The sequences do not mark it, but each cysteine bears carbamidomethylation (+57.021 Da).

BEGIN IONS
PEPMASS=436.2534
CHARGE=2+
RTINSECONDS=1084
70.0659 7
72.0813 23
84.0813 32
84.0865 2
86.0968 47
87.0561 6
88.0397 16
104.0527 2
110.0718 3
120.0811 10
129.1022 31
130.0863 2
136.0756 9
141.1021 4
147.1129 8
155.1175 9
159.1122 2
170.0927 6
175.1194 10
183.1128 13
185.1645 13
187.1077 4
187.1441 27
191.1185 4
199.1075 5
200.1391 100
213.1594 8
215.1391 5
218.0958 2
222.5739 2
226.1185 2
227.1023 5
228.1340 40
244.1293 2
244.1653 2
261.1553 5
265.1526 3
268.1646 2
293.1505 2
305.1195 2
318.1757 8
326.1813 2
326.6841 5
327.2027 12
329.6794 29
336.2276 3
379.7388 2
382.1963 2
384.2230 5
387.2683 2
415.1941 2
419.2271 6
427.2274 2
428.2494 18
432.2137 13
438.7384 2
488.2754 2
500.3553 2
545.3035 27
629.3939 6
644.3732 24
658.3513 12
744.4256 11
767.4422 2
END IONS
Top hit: NLVINGNK (almost certain, 99%)
Modified residues: none | Molecular formula: C37H66N12O12 | Error: -0.1 ppm | Bond coverage: 5 of 7 | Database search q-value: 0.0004 | Protein match: Glyceraldehyde-3-phosphate dehydrogenase (PSYICH_LOCUS6819, A0A9P0CQT7) | Species: Psylliodes chrysocephalus
Ion assignments: 72.08 is imm(V) | 84.08 is imm(K-NH3) | 86.10 is imm(L/I) | 87.06 is a1 | 129.10 is y1-H2O | 130.09 is y1-NH3 | 147.11 is y1 | 185.16 is int LV-CO | 200.14 is a2 | 213.16 is int LV | 228.13 is b2 | 244.13 is y2-NH3 | 261.16 is y2 | 318.18 is y3 | 327.20 is b3 | 384.22 is int VING | 415.19 is y4-NH3 | 545.30 is y5 | 644.37 is y6

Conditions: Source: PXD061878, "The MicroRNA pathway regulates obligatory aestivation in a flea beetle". Sample: Psylliodes chrysocephalus. Proteins were cut into peptides with trypsin. Note that the data were acquired on Q Exactive with HCD fragmentation.